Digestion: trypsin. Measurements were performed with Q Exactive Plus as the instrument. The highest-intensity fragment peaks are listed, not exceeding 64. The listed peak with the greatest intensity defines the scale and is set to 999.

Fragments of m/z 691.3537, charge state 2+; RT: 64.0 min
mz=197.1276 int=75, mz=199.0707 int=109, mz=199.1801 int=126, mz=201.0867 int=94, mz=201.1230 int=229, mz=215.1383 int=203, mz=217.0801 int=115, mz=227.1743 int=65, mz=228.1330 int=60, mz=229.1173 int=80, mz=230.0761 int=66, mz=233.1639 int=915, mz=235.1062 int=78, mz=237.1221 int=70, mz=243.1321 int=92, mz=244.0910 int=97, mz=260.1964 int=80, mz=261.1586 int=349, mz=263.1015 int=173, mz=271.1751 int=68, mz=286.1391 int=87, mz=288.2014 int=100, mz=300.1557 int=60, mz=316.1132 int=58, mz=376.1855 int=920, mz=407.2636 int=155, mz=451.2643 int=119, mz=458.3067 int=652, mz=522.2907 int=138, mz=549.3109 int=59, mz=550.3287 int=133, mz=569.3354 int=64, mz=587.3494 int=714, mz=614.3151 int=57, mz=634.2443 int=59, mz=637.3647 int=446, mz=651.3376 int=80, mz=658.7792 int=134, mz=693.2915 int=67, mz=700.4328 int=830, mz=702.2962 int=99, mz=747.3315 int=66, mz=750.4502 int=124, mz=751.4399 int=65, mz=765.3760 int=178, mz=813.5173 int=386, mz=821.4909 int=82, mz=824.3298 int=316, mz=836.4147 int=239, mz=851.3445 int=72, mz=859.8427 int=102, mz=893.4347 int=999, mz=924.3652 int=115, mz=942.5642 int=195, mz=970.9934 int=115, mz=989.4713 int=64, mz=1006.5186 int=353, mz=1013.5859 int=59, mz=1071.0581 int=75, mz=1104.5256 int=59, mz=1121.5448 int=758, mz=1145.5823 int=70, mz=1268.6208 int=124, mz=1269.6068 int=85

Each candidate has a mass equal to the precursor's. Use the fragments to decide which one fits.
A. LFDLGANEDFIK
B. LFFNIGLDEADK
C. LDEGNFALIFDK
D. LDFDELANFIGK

A, which is LFDLGANEDFIK.

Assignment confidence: 0.99
Fragment ions: 260.1964 y2, 407.2636 y3, 522.2907 y4, 651.3376 y5, 765.3760 y6, 836.4147 y7, 893.4347 y8, 1006.5186 y9, 1121.5448 y10, 1268.6208 y11, 261.1586 b2, 376.1855 b3, 1104.5256 y10-NH3, 233.1639 a2, 201.1230 int. DL-CO, 229.1173 int. DL, 235.1062 int. FD-CO, 244.0910 int. NE, 263.1015 int. FD, 286.1391 int. DLG